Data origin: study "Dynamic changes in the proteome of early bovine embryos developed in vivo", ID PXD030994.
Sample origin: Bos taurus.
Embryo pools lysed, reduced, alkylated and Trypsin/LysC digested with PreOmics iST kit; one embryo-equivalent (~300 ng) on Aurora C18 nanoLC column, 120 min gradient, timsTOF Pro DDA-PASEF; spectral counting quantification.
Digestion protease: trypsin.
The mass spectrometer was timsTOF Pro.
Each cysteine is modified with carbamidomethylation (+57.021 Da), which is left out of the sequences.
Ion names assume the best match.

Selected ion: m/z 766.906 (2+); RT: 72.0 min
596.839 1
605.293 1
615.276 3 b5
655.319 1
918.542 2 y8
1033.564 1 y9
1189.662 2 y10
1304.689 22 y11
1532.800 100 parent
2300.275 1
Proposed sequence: LDDRDVEVFLGVR
Certainty: 0.90
Competing matches: nothing close
Modified residues: none; Chemical formula: C67H109N19O22; Theoretical neutral mass: 1531.7995 Da; Matched intensity: 96%; Backbone bonds with an ion: 4 of 12; Source protein: NLR family pyrin domain containing 8 (NLRP8, E1BL33); Protein positions: 481-493; Species: Bos taurus